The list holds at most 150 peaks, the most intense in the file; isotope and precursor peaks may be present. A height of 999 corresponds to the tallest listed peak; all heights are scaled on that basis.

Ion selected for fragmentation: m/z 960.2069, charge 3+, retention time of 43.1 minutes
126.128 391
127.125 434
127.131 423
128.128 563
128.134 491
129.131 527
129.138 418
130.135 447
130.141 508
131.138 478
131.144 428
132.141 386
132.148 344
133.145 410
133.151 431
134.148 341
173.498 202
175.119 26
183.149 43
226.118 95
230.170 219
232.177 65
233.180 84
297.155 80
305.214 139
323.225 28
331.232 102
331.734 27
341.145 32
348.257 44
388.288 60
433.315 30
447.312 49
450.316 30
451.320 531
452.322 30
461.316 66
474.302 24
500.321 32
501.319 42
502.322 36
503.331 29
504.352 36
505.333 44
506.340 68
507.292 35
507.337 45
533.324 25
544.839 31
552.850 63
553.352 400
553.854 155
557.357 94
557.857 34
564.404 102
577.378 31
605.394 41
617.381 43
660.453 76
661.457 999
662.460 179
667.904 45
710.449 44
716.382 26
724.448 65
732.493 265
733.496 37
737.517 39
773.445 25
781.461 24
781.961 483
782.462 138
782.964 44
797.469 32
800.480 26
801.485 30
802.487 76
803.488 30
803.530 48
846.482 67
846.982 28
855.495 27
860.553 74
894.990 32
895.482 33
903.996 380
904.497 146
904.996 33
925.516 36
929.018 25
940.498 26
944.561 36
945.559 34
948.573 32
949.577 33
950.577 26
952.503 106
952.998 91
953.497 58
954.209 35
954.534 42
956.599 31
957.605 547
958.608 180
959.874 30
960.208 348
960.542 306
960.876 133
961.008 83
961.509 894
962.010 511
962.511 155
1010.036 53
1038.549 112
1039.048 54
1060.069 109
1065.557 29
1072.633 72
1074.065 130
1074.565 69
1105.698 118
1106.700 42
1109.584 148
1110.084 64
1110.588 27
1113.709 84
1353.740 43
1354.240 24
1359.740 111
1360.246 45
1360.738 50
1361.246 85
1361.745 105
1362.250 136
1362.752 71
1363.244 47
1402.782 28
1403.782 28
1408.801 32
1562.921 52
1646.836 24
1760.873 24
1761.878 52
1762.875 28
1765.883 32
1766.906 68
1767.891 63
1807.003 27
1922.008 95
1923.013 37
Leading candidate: (tmtpro)-RK(tmtpro)PDQTLDEDDPGAAPLK(tmtpro)
Confidence: 0.99
Also possible: none
Modifications: a TMTpro tag on the N-terminus, a TMTpro tag on K2 and a TMTpro tag on K18; Formula: C107[13C]21H211N27[15N]6O40; Precursor mass error: -1.0 ppm; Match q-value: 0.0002; Taxon: Rattus norvegicus; Neutral mass: 2877.599 Da
Annotated peaks:
126.13 → tag reporter
127.13 → tag reporter
127.13 → tag reporter
128.13 → tag reporter
128.13 → tag reporter
129.13 → tag reporter
129.14 → tag reporter
130.14 → tag reporter
130.14 → tag reporter
131.14 → tag reporter
131.14 → tag reporter
132.14 → tag reporter
132.15 → tag reporter
133.15 → tag reporter
133.15 → tag reporter
134.15 → tag reporter
226.12 → internal PGA
297.16 → internal PGAA
305.21 → tag ion
331.23 → y3^2+
331.73 → y3^2+ isotope
341.15 → internal PDQ
447.31 → b2^2+
451.32 → y1
452.32 → y1 isotope
461.32 → b1
507.29 → internal PGAAPL
544.84 → b4-NH3^2+
553.35 → b4^2+
553.85 → b4^2+ isotope
564.40 → y2
617.38 → b5^2+
661.46 → y3
662.46 → y3 isotope
667.90 → b6^2+
724.45 → b7^2+
732.49 → y4
733.50 → y4 isotope
773.45 → b8-NH3^2+
781.96 → b8^2+
782.46 → b8^2+ isotope
782.96 → b8^2+ 2nd isotope
803.53 → y5
846.48 → b9^2+
846.98 → b9^2+ isotope
860.55 → y6
894.99 → b10-H2O^2+
904.00 → b10^2+
904.50 → b10^2+ isotope
905.00 → b10^2+ 2nd isotope
952.50 → b11-H2O^2+
953.00 → b11-H2O^2+ isotope
953.50 → b11-H2O^2+ 2nd isotope
954.21 → prec-H2O^3+
957.61 → y7
958.61 → y7 isotope
960.21 → prec^3+
960.54 → prec^3+ isotope
960.88 → prec^3+ 2nd isotope
1010.04 → b12^2+
1038.55 → b13^2+
1039.05 → b13^2+ isotope
1065.56 → b14-NH3^2+
1072.63 → y8
1074.07 → b14^2+
1074.57 → b14^2+ isotope
1105.70 → b4
1106.70 → b4 isotope
1109.58 → b15^2+
1110.08 → b15^2+ isotope
1110.59 → b15^2+ 2nd isotope
1562.92 → b8
1922.01 → b11
1923.01 → b11 isotope

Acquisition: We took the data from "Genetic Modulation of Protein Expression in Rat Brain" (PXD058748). The analysed material came from Rattus norvegicus. Recorded for this sample: material: whole brain. Protein digestion was performed with trypsin. Instrument used: Orbitrap Fusion. Fragmentation used: HCD.